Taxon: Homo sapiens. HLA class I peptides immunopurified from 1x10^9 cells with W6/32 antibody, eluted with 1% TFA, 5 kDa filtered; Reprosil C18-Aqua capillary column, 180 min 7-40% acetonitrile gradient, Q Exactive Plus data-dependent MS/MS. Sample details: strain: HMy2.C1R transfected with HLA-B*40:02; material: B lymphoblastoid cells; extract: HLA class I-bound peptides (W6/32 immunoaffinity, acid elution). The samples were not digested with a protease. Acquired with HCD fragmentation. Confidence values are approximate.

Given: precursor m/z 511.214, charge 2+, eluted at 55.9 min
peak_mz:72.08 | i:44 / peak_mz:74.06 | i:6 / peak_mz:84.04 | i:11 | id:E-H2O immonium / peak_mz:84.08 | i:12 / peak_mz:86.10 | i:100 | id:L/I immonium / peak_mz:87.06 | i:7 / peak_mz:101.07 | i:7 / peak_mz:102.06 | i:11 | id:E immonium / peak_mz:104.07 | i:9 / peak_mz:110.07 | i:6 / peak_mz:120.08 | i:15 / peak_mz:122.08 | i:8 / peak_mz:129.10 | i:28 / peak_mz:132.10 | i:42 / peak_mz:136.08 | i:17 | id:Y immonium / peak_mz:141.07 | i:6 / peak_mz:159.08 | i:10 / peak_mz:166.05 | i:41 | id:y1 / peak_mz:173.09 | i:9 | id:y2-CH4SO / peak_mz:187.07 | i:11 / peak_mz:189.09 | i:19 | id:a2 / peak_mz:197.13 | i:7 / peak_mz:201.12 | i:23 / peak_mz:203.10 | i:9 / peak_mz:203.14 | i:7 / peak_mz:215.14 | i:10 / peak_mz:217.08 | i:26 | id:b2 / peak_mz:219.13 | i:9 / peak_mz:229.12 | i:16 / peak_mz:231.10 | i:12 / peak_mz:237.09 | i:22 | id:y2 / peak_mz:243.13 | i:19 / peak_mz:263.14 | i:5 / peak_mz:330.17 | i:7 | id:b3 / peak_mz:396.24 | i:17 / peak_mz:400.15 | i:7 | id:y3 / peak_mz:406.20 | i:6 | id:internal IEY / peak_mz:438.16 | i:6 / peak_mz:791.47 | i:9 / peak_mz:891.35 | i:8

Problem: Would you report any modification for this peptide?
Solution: Yes: oxidation on M8.

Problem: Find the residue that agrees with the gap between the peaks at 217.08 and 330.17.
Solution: The gap is 113.09, which matches leucine or isoleucine (L/I), residue mass 113.08.

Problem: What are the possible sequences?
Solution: SEIEYYAM[Oxidation] (99%)

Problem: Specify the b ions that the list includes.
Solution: b2 and b3.